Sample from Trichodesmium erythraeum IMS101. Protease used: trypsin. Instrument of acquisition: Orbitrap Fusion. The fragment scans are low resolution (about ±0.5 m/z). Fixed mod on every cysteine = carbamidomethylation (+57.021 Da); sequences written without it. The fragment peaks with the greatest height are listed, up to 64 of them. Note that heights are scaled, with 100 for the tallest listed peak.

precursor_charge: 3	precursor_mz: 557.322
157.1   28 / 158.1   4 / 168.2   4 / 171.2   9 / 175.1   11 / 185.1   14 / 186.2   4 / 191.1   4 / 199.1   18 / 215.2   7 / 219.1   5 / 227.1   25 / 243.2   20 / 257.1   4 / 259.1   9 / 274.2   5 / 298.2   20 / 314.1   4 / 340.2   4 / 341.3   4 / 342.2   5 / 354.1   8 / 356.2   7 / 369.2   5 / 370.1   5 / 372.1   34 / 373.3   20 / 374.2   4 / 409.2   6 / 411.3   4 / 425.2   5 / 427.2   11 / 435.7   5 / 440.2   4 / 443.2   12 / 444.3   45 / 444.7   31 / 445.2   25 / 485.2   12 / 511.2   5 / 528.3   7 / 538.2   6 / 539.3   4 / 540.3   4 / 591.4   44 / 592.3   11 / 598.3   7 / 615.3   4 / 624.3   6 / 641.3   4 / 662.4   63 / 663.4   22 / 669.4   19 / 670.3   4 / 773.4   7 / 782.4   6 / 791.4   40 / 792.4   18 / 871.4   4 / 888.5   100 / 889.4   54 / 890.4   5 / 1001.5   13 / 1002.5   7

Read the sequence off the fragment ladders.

Precursor: m/z 557.322; charge: 3+; neutral mass: 1668.944 Da.

Here is the y series, read from the C-terminus and starting from water plus a proton (19.018):
y1 175.1: +156.1 = R
y2 274.2: +99.1 = V
y3 373.3: +99.1 = V
y4 444.3: +71.0 = A
y5 591.4: +147.1 = F
y6 662.4: +71.0 = A
y7 791.4: +129.0 = E
y8 888.5: +97.1 = P
y9 1001.5: +113.0 = L/I
How far from the last y ion to MH+? 668.5 = an unassigned stretch

b series | from N-terminus | start H+ (1.007):
b2 185.1: +184.1 = possibly A + L/I, or P + S (order not shown)
b3 298.2: +113.1 = L/I
b4 427.2: +129.0 = E
b6 669.4: +242.2 = possibly E + L/I, or K/Q + N (order not shown)
b7 782.4: +113.0 = L/I

These steps get as far as <gap 184.1>LE<gap 242.2>LPEAFAVVR, leaving the gaps open. Any L could be I.

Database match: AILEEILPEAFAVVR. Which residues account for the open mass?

The gap of 184.1 is AI, calculated 184.121.
The gap of 242.2 is EI, calculated 242.127.
Whole peptide: calculated 1668.945 Da, measured 1668.944.

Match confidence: very strong, 99%
Peak annotations: 175.1 is y1+; 274.2 is y2+; 373.3 is y3+; 444.3 is y4+; 591.4 is y5+; 662.4 is y6+; 791.4 is y7+; 888.5 is y8+; 444.7 is y8++; 1001.5 is y9+; 185.1 is b2+; 298.2 is b3+; 427.2 is b4+; 669.4 is b6+; 782.4 is b7+; 440.2 is b8++; 540.3 is b10++; 257.1 is y2-NH3+; 356.2 is y3-NH3+; 773.4 is y7-H2O+; 871.4 is y8-NH3+; 409.2 is b4-H2O+; 538.2 is b5-H2O+; 528.3 is a5+; 157.1 is a2+ or y1-H2O+; 374.2 is y3+ isotope; 592.3 is y5+ isotope; 663.4 is y6+ isotope; 670.3 is b6+ isotope; 792.4 is y7+ isotope; 889.4 is y8+ isotope; 1002.5 is y9+ isotope